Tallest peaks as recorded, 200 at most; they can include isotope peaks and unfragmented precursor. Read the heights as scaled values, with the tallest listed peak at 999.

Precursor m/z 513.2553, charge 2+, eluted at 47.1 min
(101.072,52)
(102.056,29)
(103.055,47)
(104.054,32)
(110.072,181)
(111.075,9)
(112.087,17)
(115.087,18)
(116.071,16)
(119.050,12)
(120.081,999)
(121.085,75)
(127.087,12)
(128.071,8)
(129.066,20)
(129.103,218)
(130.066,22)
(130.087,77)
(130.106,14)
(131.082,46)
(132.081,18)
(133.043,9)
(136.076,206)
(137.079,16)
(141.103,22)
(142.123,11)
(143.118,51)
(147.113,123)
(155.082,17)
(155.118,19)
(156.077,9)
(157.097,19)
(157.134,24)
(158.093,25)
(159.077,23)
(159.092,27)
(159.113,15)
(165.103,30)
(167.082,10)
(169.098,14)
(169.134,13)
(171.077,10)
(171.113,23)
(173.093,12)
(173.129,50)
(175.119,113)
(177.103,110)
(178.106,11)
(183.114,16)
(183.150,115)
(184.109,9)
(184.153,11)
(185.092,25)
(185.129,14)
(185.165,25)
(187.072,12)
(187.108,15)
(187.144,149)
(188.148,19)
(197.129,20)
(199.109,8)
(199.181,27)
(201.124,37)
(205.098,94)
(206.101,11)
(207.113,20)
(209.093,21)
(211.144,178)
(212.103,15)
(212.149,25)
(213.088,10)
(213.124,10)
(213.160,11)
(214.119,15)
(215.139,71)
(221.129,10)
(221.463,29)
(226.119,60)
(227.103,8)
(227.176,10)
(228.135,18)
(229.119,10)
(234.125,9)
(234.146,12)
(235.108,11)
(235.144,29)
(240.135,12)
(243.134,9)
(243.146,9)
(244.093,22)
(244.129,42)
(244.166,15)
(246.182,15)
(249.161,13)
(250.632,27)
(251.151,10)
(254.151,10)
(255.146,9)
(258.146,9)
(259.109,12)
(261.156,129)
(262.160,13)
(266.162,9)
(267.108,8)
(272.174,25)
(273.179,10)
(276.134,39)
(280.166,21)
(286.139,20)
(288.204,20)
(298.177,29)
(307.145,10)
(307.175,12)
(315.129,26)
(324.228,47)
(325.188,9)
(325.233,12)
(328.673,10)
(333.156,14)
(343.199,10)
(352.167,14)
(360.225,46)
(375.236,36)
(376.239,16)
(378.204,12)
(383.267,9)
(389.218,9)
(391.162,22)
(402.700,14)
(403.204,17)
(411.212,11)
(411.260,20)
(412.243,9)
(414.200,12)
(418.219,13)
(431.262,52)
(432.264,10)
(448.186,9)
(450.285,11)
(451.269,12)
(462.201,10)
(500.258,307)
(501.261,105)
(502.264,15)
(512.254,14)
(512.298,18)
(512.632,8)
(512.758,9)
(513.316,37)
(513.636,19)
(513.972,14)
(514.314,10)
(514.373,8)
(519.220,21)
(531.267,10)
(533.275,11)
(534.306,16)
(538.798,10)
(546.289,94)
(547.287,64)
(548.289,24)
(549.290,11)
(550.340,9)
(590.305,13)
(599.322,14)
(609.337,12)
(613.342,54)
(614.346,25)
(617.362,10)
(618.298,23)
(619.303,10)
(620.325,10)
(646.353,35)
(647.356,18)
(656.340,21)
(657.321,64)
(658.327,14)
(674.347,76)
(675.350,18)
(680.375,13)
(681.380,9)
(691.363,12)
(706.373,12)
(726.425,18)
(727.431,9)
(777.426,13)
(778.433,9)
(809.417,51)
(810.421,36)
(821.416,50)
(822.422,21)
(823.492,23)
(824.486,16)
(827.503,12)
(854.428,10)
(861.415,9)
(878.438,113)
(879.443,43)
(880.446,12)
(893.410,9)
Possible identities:
* FGFQDAVNK, 99%
Chemical formula: C47H68N12O14
Monoisotopic mass: 1024.4978 Da
Error: -1.7 ppm
Backbone bonds with an ion: 8 of 8
Neutral mass: 1024.496 Da
Fragment assignments: 101.072 imm. Q, 120.081 imm. F, 121.085 imm. F isotope, 129.103 y_1-H2O+, 130.087 y_1-NH3+, 130.106 y_1-H2O+ isotope, 147.113 y_1+, 177.103 a_2+, 178.106 a_2+ isotope, 205.098 b_2+, 206.101 b_2+ isotope, 243.146 y_2-H2O+, 244.129 y_2-NH3+, 261.156 y_2+, 262.160 y_2+ isotope, 286.139 internal-DAV, 315.129 internal-QDA, 328.673 y_6-H2O++, 333.156 internal-GFQ, 343.199 y_3-NH3+, 352.167 b_3+, 360.225 y_3+, 391.162 internal-FQD, 402.700 y_7-NH3++, 411.212 y_7++, 414.200 internal-QDAV, 431.262 y_4+, 432.264 y_4+ isotope, 448.186 internal-GFQD, 462.201 internal-FQDA, 546.289 y_5+, 547.287 y_5+ isotope, 548.289 y_5+ 2nd isotope, 549.290 y_5+ 3rd isotope, 656.340 y_6-H2O+, 657.321 y_6-NH3+, 658.327 y_6-NH3+ isotope, 674.347 y_6+, 675.350 y_6+ isotope, 821.416 y_7+, 822.422 y_7+ isotope, 861.415 y_8-NH3+, 878.438 y_8+, 879.443 y_8+ isotope, 880.446 y_8+ 2nd isotope

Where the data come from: Sample origin: Homo sapiens. Experimental condition: material: bladder tissue; method: LC-MS/MS, Q Exactive HF. Acquired with HCD fragmentation.